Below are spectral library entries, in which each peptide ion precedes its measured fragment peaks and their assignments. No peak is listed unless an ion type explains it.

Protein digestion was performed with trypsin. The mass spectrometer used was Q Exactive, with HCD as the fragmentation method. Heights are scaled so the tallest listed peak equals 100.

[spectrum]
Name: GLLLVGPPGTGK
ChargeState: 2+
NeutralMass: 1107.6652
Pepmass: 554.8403
peak_mz	Intensity	annotation
84.081	5	imm. K-NH3
86.097	100	imm. L/I
129.102	10	y1-H2O
143.118	15	a2
147.113	5	y1
155.082	6	GP internal
171.113	17	b2
185.165	6	LV-CO internal
199.181	15	LL-CO internal
213.159	4	LV internal
227.175	13	LL internal
270.181	4	LVG internal
284.197	61	b3
369.285	6	a4
383.265	9	LLVG internal
397.284	15	b4
459.259	6	y5
595.319	7	y7-H2O
613.330	73	y7
712.398	42	y8
825.481	17	y9
How sure: 0.99

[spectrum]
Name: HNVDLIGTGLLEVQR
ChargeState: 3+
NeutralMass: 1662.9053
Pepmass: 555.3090
peak_mz	Intensity	annotation
175.119	51	y1
303.177	48	y2
402.246	42	y3
416.720	22	b8-H2O^2+
445.229	40	b9-H2O^2+
466.202	29	b4
531.288	93	y4
579.288	91	b5
644.372	100	y5
692.373	31	b6
749.394	23	b7
757.460	21	y6
814.476	37	y7
907.462	39	b9
972.549	31	y9
How sure: 0.99